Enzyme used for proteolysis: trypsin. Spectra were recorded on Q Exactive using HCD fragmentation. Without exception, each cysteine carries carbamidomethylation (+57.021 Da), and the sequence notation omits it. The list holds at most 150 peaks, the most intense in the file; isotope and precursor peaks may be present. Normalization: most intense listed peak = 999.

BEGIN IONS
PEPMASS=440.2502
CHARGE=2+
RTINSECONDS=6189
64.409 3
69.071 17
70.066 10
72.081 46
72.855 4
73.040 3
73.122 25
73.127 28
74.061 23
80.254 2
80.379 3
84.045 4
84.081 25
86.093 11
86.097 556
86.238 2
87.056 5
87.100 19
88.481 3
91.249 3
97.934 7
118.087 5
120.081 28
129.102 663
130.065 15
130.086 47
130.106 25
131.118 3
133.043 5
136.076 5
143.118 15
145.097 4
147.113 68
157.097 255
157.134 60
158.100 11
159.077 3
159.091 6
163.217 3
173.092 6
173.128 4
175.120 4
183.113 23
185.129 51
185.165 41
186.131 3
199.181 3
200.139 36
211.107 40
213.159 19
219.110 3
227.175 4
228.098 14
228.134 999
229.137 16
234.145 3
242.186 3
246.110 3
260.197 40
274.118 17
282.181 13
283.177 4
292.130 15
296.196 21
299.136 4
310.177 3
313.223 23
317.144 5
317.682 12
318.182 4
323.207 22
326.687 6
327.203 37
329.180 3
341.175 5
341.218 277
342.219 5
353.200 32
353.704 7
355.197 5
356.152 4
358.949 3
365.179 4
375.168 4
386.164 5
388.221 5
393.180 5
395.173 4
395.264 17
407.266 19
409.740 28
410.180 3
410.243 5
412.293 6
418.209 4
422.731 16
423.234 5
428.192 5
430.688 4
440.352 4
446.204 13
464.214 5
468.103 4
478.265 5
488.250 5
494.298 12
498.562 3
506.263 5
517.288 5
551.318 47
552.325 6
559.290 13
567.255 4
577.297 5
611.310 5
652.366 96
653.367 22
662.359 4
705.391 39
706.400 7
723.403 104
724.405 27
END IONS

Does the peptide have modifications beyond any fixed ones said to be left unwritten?
The answer is yes: carbamylation on the N-terminus.

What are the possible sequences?
- [Carbamyl]-IATGSFLK, probability 0.85

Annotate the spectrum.
228.13 = b2; 129.10 = a1; 86.10 = imm(L/I); 157.10 = b1; 723.40 = y7; 652.37 = y6; 147.11 = y1; 130.09 = y1-NH3; 551.32 = y5; 260.20 = y2; 705.39 = y7-H2O; 200.14 = a2; 353.20 = y7-H2O++; 120.08 = imm(F); 724.41 = y7 isotope; 84.08 = imm(K-NH3); 130.11 = a1 isotope; 74.06 = imm(T); 653.37 = y6 isotope; 87.10 = imm(L/I) isotope; 407.27 = y3; 274.12 = internal GSF-H2O; 229.14 = b2 isotope; 292.13 = internal GSF; 228.10 = internal TGS-H2O; 494.30 = y4; 317.68 = y6-H2O++; 158.10 = b1 isotope; 706.40 = y7-H2O isotope; 353.70 = y7-H2O++ isotope; 326.69 = y6++; 552.33 = y5 isotope; 173.09 = internal AT; 317.14 = internal ATGS; 393.18 = internal TGSF; 145.10 = internal AT-CO; 318.18 = y6-H2O++ isotope; 242.19 = y2-H2O; 329.18 = b3; 246.11 = internal TGS; 159.08 = internal TG

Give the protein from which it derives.
PurE domain-containing protein (NEMVEDRAFT_v1g142804, A7T273), residues 101 to 108.